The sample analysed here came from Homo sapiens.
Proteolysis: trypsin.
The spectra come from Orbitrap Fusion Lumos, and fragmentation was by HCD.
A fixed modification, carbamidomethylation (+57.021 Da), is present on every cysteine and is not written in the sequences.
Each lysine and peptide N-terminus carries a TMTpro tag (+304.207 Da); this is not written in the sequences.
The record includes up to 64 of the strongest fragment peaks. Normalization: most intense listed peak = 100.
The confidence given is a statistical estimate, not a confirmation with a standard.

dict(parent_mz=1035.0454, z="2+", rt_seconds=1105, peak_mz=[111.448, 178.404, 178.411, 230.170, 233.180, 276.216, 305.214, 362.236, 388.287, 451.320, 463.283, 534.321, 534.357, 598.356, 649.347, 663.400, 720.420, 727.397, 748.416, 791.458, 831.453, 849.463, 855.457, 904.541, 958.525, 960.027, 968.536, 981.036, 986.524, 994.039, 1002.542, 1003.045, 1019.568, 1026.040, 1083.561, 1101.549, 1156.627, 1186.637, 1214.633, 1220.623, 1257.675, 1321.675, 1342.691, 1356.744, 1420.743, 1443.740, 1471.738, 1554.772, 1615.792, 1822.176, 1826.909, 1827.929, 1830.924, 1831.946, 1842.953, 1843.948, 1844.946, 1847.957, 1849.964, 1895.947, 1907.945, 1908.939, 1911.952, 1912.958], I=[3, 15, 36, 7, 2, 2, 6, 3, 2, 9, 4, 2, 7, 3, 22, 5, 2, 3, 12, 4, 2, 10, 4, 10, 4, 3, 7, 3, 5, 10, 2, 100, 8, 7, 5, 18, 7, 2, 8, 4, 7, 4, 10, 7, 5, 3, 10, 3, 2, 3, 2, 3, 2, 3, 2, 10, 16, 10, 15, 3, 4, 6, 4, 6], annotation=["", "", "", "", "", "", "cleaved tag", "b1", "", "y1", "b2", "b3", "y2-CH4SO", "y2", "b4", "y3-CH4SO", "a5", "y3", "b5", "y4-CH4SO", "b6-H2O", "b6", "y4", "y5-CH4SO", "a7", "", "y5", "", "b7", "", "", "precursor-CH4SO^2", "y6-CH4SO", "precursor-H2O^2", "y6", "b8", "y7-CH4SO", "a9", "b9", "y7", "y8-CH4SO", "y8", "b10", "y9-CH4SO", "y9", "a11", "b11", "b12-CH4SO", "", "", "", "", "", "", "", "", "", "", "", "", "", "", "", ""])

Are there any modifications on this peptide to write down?
Yes, list oxidation on M12.

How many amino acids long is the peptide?
Length: 13 residues.

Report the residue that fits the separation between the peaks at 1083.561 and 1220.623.
The gap equals 137.062 and corresponds to histidine (H), which has a residue mass of 137.059.

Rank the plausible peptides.
GTADVTHDLQEM(+15.99)K (99%)

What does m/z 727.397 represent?
Ion y3 is the peak at m/z 727.397: the last 3 residues (EMK), charge 1+.

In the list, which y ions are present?
y1, y2, y3, y4, y5, y6, y7, y8 and y9.

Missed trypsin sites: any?
No missed cleavages.